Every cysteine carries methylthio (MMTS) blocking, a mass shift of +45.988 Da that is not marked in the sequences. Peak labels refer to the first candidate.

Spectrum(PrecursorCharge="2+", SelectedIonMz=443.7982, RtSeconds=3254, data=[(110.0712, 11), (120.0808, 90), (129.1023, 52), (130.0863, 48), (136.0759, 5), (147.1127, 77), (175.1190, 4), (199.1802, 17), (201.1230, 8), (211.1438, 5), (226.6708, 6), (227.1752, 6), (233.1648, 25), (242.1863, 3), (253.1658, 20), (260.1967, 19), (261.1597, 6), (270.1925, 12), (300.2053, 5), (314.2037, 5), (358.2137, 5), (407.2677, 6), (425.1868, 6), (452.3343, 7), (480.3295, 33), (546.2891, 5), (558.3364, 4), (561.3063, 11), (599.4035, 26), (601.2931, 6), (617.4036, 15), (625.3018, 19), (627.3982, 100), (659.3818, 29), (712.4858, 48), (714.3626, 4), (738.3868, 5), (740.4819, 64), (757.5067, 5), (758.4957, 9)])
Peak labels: {"129.10": "y1-H2O", "130.09": "y1-NH3", "147.11": "y1", "242.19": "b2", "260.20": "y2", "314.20": "b5++", "599.40": "a5", "627.40": "b5", "712.49": "a6", "740.48": "b6", "758.50": "y6"}
Suggested sequence: KLTQRIK [0.25] / KLTQRLK [0.25] / none of these [0.50]
Observed mass: 885.582 Da

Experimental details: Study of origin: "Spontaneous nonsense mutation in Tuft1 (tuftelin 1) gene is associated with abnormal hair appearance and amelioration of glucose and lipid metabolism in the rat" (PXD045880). The sample was sourced from Rattus norvegicus. Sample conditions: strain: BXH6 recombinant inbred; material: liver; genotype: wild type. Cleavage enzyme: trypsin. Instrument: Orbitrap Exploris 480 (fragmentation by HCD).